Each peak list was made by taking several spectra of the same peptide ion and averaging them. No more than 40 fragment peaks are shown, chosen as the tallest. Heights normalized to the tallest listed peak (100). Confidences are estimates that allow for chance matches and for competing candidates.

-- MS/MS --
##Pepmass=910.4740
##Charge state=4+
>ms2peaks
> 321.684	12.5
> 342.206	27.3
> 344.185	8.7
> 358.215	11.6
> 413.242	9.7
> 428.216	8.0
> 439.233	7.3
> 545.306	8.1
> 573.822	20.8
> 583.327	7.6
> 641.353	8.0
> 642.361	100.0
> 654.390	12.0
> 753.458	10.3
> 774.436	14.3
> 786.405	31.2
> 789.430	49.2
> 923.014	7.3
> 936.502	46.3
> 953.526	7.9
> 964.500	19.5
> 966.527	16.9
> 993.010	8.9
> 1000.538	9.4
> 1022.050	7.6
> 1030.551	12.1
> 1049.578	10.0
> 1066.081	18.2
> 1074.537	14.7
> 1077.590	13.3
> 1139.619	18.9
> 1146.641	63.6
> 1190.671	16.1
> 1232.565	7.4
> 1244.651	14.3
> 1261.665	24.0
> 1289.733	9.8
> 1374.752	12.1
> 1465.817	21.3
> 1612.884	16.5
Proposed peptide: LDLAQLVAEGDRLAFSTDSYVIDPLFFPGGNIGK (0.90)
Formula: C167H256N40O51
Theoretical neutral mass: 3637.8668 Da
Bond coverage: 16 of 33
Protein match: Carbamoyl dehydratase HypE (hypE, P24193)
Location: 41-74
Species: Escherichia coli
Order not shown by the fragments: L1-L3, Q5-L6, A8-E9, G10-R12, L13-A14, S16-V21, G29-K34
Fragment ions:
y_6	545.31
y_7	642.36
y_7^2	321.68
y_8	789.43
y_9	936.50
y_10	1049.58
y_11	1146.64
y_11^2	573.82
y_12	1261.67
y_13	1374.75
b_3	342.21
b_4	413.24
b_6	654.39
b_7	753.46
b_9	953.53
b_12^2	641.35
b_14	1465.82
b_15	1612.88
y_12-NH3	1244.65
b_19-H2O^2	993.01
b_20-H2O^2	1074.54
internal-PLF	358.22
internal-DLAQ	428.22
internal-PGGNI	439.23

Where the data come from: organism=Escherichia coli. The data were collected using HCD fragmentation.